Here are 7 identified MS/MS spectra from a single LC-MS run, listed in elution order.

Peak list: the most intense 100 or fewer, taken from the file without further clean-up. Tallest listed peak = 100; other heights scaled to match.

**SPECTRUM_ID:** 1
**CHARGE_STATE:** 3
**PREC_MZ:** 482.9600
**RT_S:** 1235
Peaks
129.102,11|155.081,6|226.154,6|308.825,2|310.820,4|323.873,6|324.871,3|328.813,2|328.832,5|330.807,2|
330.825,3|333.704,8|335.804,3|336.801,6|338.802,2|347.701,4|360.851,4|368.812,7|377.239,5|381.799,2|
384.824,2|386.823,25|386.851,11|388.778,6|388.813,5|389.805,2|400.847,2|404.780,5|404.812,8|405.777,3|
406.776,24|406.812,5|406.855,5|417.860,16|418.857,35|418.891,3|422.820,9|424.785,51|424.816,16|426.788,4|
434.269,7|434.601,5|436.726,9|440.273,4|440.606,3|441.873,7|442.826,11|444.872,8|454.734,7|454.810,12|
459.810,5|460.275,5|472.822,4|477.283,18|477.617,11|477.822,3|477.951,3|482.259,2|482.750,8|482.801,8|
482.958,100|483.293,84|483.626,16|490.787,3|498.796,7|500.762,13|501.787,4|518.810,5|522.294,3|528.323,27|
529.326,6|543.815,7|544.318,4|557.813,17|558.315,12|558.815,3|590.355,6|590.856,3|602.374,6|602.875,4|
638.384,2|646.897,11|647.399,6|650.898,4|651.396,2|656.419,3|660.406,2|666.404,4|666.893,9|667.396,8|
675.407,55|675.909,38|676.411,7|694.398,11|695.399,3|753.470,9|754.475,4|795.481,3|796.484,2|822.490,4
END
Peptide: PGLARQAPKPRKQ, probability 99%
Elemental formula: C63H111N23O16
Bonds covered: 7 of 12
From protein: Dermcidin (DCD, P81605)
Order not fixed by the main ion series: A4-A7, P10-K12
Peak labels:
  482.958 precursor^3+
  483.293 precursor^3+ iso1
  675.407 y12^2+
  675.909 y12^2+ iso1
  528.323 y4
  477.283 precursor-17^3+
  483.626 precursor^3+ iso2
  694.398 b7
  477.617 precursor-17^3+ iso1
  646.897 y11^2+
  753.470 y6
  666.893 y12-17^2+
  667.396 y12-17^2+ iso1
  676.411 y12^2+ iso2
  590.355 y10^2+
  155.081 b2
  529.326 y4 iso1
  647.399 y11^2+ iso1
  460.275 b9^2+
  377.239 y6^2+
  347.701 b7^2+
  666.404 a7
  650.898 b12^2+
  754.475 y6 iso1
  695.399 b7 iso1
  590.856 y10^2+ iso1
  656.419 y5
  477.951 precursor-17^3+ iso2
  638.384 y11-17^2+
  651.396 b12^2+ iso1

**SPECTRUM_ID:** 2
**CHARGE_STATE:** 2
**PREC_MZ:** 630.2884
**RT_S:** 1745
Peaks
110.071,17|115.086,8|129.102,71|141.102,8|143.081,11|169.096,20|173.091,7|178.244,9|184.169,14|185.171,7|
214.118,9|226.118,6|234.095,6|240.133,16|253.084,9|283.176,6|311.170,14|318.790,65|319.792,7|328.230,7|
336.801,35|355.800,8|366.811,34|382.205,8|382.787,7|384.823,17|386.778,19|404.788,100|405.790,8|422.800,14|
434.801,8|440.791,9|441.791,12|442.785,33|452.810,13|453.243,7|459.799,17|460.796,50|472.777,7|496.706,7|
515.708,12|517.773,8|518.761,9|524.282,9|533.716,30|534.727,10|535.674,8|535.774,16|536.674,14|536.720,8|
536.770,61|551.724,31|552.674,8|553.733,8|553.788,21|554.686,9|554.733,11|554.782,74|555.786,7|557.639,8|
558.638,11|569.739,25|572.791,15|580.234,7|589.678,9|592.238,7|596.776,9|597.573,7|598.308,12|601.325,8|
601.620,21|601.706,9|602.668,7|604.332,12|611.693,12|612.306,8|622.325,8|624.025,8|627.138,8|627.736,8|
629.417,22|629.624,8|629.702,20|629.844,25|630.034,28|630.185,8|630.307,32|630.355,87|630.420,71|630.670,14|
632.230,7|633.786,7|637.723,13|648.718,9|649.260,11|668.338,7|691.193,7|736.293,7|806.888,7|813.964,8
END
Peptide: AAAPAAASGPNQM[+15.9949]S, probability 90%
Elemental formula: C50H82N16O20S
Bonds covered: 9 of 13
From protein: ATP synthase F(1) complex subunit delta, mitochondrial (ATP5F1D, P30049)
Order not fixed by the main ion series: P10-Q12, M13-S14
Peak labels:
  311.170 b4
  143.081 b2
  649.260 y6
  524.282 b7
  253.084 y2
  214.118 b3
  382.205 b5
  115.086 a2
  736.293 y7
  453.243 b6
  632.230 y6-17
  592.238 y5
  668.338 b9
  283.176 a4

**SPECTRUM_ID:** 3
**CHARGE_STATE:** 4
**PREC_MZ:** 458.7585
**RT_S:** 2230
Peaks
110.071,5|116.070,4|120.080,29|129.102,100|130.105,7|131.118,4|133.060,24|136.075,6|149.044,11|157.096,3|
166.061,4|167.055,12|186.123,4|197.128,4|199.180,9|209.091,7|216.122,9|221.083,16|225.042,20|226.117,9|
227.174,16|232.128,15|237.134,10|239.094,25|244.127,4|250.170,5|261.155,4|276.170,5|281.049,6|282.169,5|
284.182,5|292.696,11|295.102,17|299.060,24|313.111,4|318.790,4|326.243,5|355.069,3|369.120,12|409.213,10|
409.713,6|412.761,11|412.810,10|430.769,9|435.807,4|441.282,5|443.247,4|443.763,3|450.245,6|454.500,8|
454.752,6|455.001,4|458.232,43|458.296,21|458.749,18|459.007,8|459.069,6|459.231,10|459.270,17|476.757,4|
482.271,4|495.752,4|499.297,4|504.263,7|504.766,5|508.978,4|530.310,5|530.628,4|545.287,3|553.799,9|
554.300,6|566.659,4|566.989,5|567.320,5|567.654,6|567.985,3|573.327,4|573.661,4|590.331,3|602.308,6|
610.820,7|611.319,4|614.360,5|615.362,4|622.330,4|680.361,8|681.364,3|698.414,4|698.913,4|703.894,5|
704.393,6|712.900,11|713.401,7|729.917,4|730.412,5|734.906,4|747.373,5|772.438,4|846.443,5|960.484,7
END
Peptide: NKKQINVARLDGSFKN, probability 99%
Elemental formula: C79H134N26O24
Bonds covered: 10 of 15
From protein: Prolow-density lipoprotein receptor-related protein 1 (LRP1, Q07954)
Order not fixed by the main ion series: A8-S13
Peak labels:
  120.080 F immonium
  133.060 y1
  712.900 b13^2+
  226.117 b2-17
  553.799 y10^2+
  454.500 precursor-17^4+
  504.263 y9^2+
  713.401 b13^2+ iso1
  610.820 y11^2+
  454.752 precursor-17^4+ iso1
  602.308 y11-17^2+
  704.393 b13-18^2+ iso1
  554.300 y10^2+ iso1
  703.894 b13-18^2+
  504.766 y9^2+ iso1
  495.752 y9-17^2+
  455.001 precursor-17^4+ iso2
  244.127 y2-17
  530.628 y14^3+
  261.155 y2
  573.661 y15^3+ iso1
  482.271 b4-17
  499.297 b4
  573.327 y15^3+
  186.123 b3^2+
  611.319 y11^2+ iso1
  545.287 y10-17^2+

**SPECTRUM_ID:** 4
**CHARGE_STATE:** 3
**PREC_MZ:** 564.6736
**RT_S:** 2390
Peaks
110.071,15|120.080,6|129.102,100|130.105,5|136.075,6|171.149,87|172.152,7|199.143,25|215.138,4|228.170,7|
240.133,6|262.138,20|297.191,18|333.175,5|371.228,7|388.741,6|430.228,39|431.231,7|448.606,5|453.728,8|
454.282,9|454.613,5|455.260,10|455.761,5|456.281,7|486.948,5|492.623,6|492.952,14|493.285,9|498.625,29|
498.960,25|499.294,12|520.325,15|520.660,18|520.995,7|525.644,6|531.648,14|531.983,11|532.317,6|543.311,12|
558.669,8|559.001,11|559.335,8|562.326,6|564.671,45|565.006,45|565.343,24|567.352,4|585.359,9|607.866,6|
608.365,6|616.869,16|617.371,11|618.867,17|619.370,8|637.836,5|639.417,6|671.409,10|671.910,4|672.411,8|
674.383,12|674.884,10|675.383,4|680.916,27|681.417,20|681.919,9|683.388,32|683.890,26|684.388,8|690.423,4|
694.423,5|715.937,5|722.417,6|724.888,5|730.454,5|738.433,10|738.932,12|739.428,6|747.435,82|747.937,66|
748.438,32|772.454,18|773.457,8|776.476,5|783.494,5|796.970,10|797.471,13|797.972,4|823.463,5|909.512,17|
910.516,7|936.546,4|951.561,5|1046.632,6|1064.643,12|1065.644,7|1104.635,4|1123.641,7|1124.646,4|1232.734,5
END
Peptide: VVKEITIHTKLPAKD, probability 99%
Elemental formula: C77H134N20O22
Bonds covered: 12 of 14
From protein: Podocalyxin (PODXL, O00592)
Order not fixed by the main ion series: T6-I7, K14-D15
Peak labels:
  171.149 a2
  747.435 y13^2+
  747.937 y13^2+ iso1
  565.006 precursor^3+ iso1
  564.671 precursor^3+
  430.228 y4
  683.388 y12^2+
  748.438 y13^2+ iso2
  498.625 y13^3+
  683.890 y12^2+ iso1
  498.960 y13^3+ iso1
  199.143 b2
  565.343 precursor^3+ iso2
  262.138 y2
  772.454 y7
  297.191 internal PAK
  618.867 y11^2+
  909.512 y8
  110.071 H immonium
  531.648 y14^3+
  797.471 y14^2+ iso1
  499.294 y13^3+ iso2
  543.311 y5
  738.932 y13-18^2+ iso1
  674.383 y12-18^2+
  531.983 y14^3+ iso1
  559.001 precursor-17^3+
  738.433 y13-18^2+
  796.970 y14^2+
  674.884 y12-18^2+ iso1
  455.260 y8^2+
  671.409 y6
  558.669 precursor-18^3+
  684.388 y12^2+ iso2
  559.335 precursor-17^3+ iso1
  619.370 y11^2+ iso1
  773.457 y7 iso1
  672.411 y6 iso1
  228.170 internal VK
  431.231 y4 iso1
  910.516 y8 iso1
  456.281 b4
  172.152 a2 iso1
  1123.641 y10
  371.228 internal KEI
  532.317 y14^3+ iso2
  739.428 y13-18^2+ iso2
  562.326 y10^2+
  455.761 y8^2+ iso1
  783.494 b7
  715.937 b13^2+
  333.175 y3
  797.972 y14^2+ iso2
  1124.646 y10 iso1
  675.383 y12-18^2+ iso2
  215.138 internal IT

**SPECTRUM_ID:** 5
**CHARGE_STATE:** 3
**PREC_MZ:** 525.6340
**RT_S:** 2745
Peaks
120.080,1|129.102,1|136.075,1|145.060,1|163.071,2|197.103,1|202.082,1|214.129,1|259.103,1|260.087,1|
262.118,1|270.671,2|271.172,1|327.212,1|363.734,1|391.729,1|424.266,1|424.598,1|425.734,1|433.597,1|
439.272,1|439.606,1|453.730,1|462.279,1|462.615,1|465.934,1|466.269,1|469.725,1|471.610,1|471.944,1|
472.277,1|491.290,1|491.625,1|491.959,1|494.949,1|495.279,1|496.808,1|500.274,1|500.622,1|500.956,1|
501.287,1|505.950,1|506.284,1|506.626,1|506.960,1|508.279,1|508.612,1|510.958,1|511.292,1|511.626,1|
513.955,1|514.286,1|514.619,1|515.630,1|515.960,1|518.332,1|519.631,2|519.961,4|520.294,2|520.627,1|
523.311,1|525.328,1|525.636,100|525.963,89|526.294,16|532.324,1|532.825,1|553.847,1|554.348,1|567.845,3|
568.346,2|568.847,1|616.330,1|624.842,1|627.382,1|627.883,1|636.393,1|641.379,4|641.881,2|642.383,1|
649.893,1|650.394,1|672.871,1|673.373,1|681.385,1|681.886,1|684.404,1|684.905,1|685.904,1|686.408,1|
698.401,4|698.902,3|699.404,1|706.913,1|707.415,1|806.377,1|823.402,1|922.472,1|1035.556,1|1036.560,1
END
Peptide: GRIGRLVTRAAFNSG, probability 99%
Elemental formula: C67H115N25O19
Bonds covered: 8 of 14
From protein: Glyceraldehyde-3-phosphate dehydrogenase (GAPDH, P04406)
Order not fixed by the main ion series: G4-R5, T8-F12, S14-G15
Peak labels:
  525.636 precursor^3+
  698.401 b13-17^2+
  641.379 b12-17^2+
  519.961 precursor-17^3+
  567.845 b11-17^2+
  698.902 b13-17^2+ iso1
  641.881 b12-17^2+ iso1
  520.294 precursor-17^3+ iso1
  568.346 b11-17^2+ iso1
  163.071 y2
  519.631 precursor-18^3+
  270.671 b5^2+
  681.385 y13^2+
  120.080 F immonium
  681.886 y13^2+ iso1
  532.324 b10-17^2+
  506.626 y14^3+
  197.103 b2-17
  506.960 y14^3+ iso1
  699.404 b13-17^2+ iso2
  649.893 b12^2+
  520.627 precursor-17^3+ iso2
  532.825 b10-17^2+ iso1
  706.913 b13^2+
  636.393 b6-17
  260.087 y3-17
  650.394 b12^2+ iso1
  1035.556 y10
  642.383 b12-17^2+ iso2
  496.808 b9-17^2+
  672.871 y13-17^2+
  707.415 b13^2+ iso1
  568.847 b11-17^2+ iso2
  214.129 b2
  806.377 y8-17
  624.842 y12^2+
  673.373 y13-17^2+ iso1
  271.172 b5^2+ iso1
  523.311 b5-17
  202.082 internal NS
  262.118 internal FN
  922.472 y9
  327.212 b3
  823.402 y8
  1036.560 y10 iso1
  259.103 y3-18
  145.060 y2-18
  616.330 y12-17^2+

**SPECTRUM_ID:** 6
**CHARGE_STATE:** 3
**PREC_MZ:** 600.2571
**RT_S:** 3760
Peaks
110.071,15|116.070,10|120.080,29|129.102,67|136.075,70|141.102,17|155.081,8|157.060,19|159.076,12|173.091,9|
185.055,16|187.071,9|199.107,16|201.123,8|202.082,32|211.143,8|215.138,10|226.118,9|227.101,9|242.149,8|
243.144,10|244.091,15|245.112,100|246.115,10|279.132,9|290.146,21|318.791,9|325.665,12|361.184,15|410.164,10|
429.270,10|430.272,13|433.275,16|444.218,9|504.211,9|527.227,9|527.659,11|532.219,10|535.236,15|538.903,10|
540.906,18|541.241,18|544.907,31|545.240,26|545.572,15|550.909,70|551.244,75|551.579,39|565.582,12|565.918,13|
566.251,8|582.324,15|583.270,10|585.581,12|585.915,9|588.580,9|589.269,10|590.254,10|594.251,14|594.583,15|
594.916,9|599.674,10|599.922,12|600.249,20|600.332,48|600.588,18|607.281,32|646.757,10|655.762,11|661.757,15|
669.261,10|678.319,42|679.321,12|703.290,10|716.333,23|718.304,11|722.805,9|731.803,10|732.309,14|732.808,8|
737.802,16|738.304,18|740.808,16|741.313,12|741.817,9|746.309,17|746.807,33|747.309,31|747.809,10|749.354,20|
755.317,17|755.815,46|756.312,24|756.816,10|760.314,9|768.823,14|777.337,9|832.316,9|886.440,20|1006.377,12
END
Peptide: EGGYAIASSSDDRMNEP, probability 90%
Elemental formula: C72H111N21O31S
Bonds covered: 4 of 16
From protein: Ubiquitin-like modifier-activating enzyme ATG7 (ATG7, O95352)
Order not fixed by the main ion series: E1-G2, Y4-N15
Peak labels:
  245.112 y2
  136.075 Y immonium
  600.249 precursor^3+
  600.588 precursor^3+ iso1
  594.583 precursor-18^3+ iso1
  244.091 b3
  594.251 precursor-18^3+
  768.823 b15-18^2+
  159.076 a2
  116.070 y1
  246.115 y2 iso1
  187.071 b2
  227.101 y2-18
  594.916 precursor-18^3+ iso2

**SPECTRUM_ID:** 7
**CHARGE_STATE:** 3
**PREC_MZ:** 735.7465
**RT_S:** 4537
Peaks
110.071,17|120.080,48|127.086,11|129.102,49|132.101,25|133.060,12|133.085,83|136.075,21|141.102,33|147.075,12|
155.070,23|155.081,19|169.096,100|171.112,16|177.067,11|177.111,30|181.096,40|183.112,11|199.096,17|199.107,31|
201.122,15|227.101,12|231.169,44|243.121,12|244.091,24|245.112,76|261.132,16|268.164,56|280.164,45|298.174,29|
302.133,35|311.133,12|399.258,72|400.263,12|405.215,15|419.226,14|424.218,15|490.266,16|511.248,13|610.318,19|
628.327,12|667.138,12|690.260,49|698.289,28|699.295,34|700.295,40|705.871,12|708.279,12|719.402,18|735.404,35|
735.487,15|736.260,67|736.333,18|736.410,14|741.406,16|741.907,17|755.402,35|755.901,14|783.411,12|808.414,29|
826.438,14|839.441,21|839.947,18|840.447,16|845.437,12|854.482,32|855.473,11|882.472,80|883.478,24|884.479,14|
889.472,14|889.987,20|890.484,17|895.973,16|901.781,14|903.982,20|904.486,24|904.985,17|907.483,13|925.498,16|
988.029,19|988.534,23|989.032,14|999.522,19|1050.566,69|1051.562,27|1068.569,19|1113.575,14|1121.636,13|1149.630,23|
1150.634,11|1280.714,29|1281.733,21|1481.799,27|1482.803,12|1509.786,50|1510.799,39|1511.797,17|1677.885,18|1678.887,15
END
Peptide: PTVPGSSISVPTAARTQGVPAVL, probability 90%
Elemental formula: C97H165N27O31
Bonds covered: 6 of 22
From protein: Host cell factor 1 (HCFC1, P51610)
Order not fixed by the main ion series: P1-T2, P4-V10, P11-V19, P20-A21
Peak labels:
  399.258 y4
  268.164 internal VPA
  280.164 b3-18
  231.169 y2
  181.096 b2-18
  199.107 b2
  808.414 b9-18
  1280.714 y13
  298.174 b3
  132.101 y1
  904.486 b19^2+ iso1
  988.534 b21^2+ iso1
  903.982 b19^2+
  988.029 b21^2+
  904.985 b19^2+ iso2
  171.112 a2
  925.498 b10
  989.032 b21^2+ iso2
  907.483 b10-18
  400.263 y4 iso1
  845.437 b18-18^2+

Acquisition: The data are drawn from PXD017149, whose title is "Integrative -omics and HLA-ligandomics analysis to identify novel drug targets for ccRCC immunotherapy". Taxon: Homo sapiens. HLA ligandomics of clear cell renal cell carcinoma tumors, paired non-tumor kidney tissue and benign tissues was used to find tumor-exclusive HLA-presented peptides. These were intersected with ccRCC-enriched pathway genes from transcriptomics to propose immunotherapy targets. Sample conditions: material: tumor tissue; clinical group: clear cell renal cell carcinoma; extract: HLA class II peptides (Tü39 and L243 immunoprecipitation). The peptides were not produced by a protease digestion step. The instrument was LTQ Orbitrap, and the fragmentation method was HCD.